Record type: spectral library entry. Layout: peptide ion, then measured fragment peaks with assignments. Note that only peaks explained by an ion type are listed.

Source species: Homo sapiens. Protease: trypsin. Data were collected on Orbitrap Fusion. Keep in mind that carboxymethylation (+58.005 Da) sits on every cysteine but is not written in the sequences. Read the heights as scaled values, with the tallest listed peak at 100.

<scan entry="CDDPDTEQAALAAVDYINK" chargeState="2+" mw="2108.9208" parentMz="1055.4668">
<m_z>893.470 1077.587 1148.623 1006.550 822.430 652.330 1276.687 859.929 751.397 261.155 537.303 1405.728 1104.376 374.239 834.240 1033.334 392.076 962.306 816.227 1259.653 443.174 1506.789 314.131</m_z>
<int>100 87 78 77 70 69 49 46 42 40 39 38 28 28 27 26 26 25 23 21 18 15 14</int>
<annotation>"y8" "y10" "y11" "y9" "y7" "y5" "y12" "y16^2" "y6" "y2" "y4" "y13" "b10" "y3" "b7" "b9" "b3" "b8" "b7-H2O" "y12-NH3" "int. PDTE" "y14" "int. PDT"</annotation>
</scan>
Estimated probability: 99%

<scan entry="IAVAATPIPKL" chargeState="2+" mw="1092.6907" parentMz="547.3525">
<m_z>357.249 185.128 810.506 909.574 157.133 567.385 739.472 226.154 284.196 668.433 980.607 171.112 143.117 446.285 260.195 242.150 355.233 313.188 792.493 211.144 343.199 509.308 891.564 426.270</m_z>
<int>100 84 77 62 43 43 41 32 31 27 23 15 12 10 9 9 9 8 7 7 6 6 6 5</int>
<annotation>"y3" "b2" "y8" "y9" "a2" "y5" "y7" "int. PK" "b3" "y6" "y10" "int. AV" "int. AV-CO" "y9-H2O^2" "y2" "int. AVA" "b4" "int. AVAA" "y8-H2O" "int. PI" "int. VAAT" "b6-H2O" "y9-H2O" "b5"</annotation>
</scan>
Estimated probability: 99%